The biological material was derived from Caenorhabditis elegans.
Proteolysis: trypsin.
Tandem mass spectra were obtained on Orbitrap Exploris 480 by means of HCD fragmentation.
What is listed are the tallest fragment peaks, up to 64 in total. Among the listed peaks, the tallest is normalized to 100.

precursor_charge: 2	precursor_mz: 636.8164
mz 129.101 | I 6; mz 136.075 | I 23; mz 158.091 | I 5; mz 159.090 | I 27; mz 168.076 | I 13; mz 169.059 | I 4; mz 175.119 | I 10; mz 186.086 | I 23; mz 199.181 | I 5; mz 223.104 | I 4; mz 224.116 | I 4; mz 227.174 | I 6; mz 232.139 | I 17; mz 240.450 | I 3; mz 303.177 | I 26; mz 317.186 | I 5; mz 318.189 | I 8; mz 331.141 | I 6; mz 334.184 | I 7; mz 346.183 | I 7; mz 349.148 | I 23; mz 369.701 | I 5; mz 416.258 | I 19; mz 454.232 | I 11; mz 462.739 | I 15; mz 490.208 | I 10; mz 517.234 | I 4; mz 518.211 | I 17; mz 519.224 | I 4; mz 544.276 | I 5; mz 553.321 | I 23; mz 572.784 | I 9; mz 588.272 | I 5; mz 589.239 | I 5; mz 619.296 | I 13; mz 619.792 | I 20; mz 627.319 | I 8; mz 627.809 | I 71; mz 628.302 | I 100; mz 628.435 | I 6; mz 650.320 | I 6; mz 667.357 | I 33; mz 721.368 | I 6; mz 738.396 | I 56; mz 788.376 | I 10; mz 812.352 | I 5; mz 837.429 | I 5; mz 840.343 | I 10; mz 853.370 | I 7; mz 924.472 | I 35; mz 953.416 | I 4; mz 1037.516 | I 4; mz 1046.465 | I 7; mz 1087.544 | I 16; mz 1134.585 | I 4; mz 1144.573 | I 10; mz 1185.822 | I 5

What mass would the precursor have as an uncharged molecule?
1271.618 Da, obtained as 2 × (m/z − 1.00728).

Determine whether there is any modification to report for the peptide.
No, none to report.

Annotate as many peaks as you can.
136.075 immonium Y; 158.091 a(2); 159.090 immonium W; 168.076 b(2)-H2O; 169.059 b(2)-NH3; 175.119 y(1); 186.086 b(2); 232.139 y(2); 303.177 y(3); 331.141 b(3)-H2O; 334.184 y(6)++; 349.148 b(3); 369.701 y(7)++; 416.258 y(4); 454.232 y(8)-NH3++; 462.739 y(8)++; 518.211 b(4)-NH3; 544.276 y(9)++; 553.321 y(5); 572.784 y(10)++; 589.239 b(5)-NH3; 627.809 p-H2O++; 628.302 p-NH3++; 650.320 y(6)-NH3; 667.357 y(6); 721.368 y(7)-NH3; 738.396 y(7); 840.343 b(7)-NH3; 924.472 y(8); 953.416 b(8)-NH3; 1087.544 y(9); 1144.573 y(10)

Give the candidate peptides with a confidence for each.
QGYWANHLAGR (prob. 0.99)

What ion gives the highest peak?
m/z 628.302 is p-NH3++: the whole peptide after loss of ammonia.

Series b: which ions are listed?
b2 and b3.

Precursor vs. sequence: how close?
The computed m/z is 636.8153; the error is therefore +1.8 ppm.